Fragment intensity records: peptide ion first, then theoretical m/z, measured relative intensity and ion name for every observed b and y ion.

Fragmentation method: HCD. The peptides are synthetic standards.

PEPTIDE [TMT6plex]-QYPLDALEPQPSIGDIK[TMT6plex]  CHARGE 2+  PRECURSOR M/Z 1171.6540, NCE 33
-----
1. 358.229: 74% [b_1]
2. 376.276: 47% [y_1]
3. 489.360: 90% [y_2]
4. 521.292: 100% [b_2]
5. 592.348: 2% [y_9++]
6. 604.387: 9% [y_3]
7. 618.345: 4% [b_3]
8. 661.408: 38% [y_4]
9. 731.429: 13% [b_4]
10. 774.492: 10% [y_5]
11. 846.456: 81% [b_5]
12. 861.524: 3% [y_6]
13. 911.512: 3% [y_15++]
14. 917.493: 22% [b_6]
15. 958.577: 61% [y_7]
16. 993.043: 4% [y_16++]
17. 1030.577: 26% [b_7]
18. 1086.636: 3% [y_8]
19. 1159.620: 69% [b_8]
20. 1183.688: 81% [y_9]
21. 1256.672: 2% [b_9]
22. 1312.731: 11% [y_10]
23. 1384.731: 12% [b_10]
24. 1425.815: 5% [y_11]
25. 1496.852: 16% [y_12]
26. 1568.816: 1% [b_12]
27. 1611.879: 2% [y_13]
28. 1681.900: 2% [b_13]
29. 1822.016: 5% [y_15]
30. 1853.948: 2% [b_15]
-----

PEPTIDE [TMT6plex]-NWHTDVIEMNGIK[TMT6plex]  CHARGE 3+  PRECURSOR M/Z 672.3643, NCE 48
-----
1. 334.179: 33% [b_3++]
2. 344.213: 55% [b_1]
3. 376.276: 54% [y_1]
4. 384.703: 23% [b_4++]
5. 442.217: 100% [b_5++]
6. 489.360: 7% [y_2]
7. 491.751: 6% [b_6++]
8. 530.292: 31% [b_2]
9. 546.381: 17% [y_3]
10. 548.293: 1% [b_7++]
11. 660.424: 8% [y_4]
12. 667.351: 12% [b_3]
13. 768.399: 1% [b_4]
14. 791.465: 3% [y_5]
15. 883.426: 13% [b_5]
16. 920.507: 2% [y_6]
-----

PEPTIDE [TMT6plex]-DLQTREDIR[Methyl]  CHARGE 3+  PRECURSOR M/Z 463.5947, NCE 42
-----
1. 189.135: 100% [y_1]
2. 302.219: 99% [y_2]
3. 345.197: 81% [b_1]
4. 402.222: 6% [y_6++]
5. 417.246: 20% [y_3]
6. 422.248: 6% [b_5++]
7. 458.281: 46% [b_2]
8. 466.251: 4% [y_7++]
9. 486.769: 4% [b_6++]
10. 522.793: 35% [y_8++]
11. 544.283: 54% [b_7++]
12. 546.288: 27% [y_4]
13. 586.340: 21% [b_3]
14. 687.387: 7% [b_4]
-----

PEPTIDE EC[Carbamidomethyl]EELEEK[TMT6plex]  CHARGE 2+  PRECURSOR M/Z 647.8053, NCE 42
-----
1. 290.081: 48% [b_2]
2. 376.276: 100% [y_1]
3. 419.123: 24% [b_3]
4. 505.318: 97% [y_2]
5. 548.166: 2% [b_4]
6. 634.361: 93% [y_3]
7. 747.445: 45% [y_4]
8. 876.488: 18% [y_5]
9. 1005.530: 9% [y_6]
-----